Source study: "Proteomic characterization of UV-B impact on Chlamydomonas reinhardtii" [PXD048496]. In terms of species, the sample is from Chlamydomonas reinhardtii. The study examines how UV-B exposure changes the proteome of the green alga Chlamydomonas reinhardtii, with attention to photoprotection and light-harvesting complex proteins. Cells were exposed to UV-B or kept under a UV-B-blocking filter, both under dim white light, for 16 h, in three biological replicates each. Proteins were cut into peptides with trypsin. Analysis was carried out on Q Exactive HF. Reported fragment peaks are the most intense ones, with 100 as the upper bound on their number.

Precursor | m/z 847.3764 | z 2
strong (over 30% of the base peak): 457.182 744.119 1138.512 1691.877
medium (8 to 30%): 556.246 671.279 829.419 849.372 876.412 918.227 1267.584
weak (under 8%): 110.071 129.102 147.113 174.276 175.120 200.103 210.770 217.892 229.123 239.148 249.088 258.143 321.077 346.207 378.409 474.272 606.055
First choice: (+27.99)-GYAHVDFESADQAQK [85%]; else something unlisted [15%]
PTMs: formylation on the N-terminus
Calculated monoisotopic mass: 1692.7380 Da
Precursor error: +0.2 ppm
Intensity explained: 38%
Bond coverage: 8 of 14
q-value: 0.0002
Precursor neutral mass: 1692.738 Da
Stretches of unproven order: G1-Y2, A3-H4, E8-D11, A13-Q14
Fragment assignments: 147.11 -> y(1)+; 346.21 -> y(3)+; 474.27 -> y(4)+; 876.41 -> y(8)+; 1138.51 -> y(10)+; 249.09 -> b(2)+; 457.18 -> b(4)+; 556.25 -> b(5)+; 671.28 -> b(6)+; 129.10 -> y(1)-H2O+; 258.14 -> y(2)-NH3+; 110.07 -> H immonium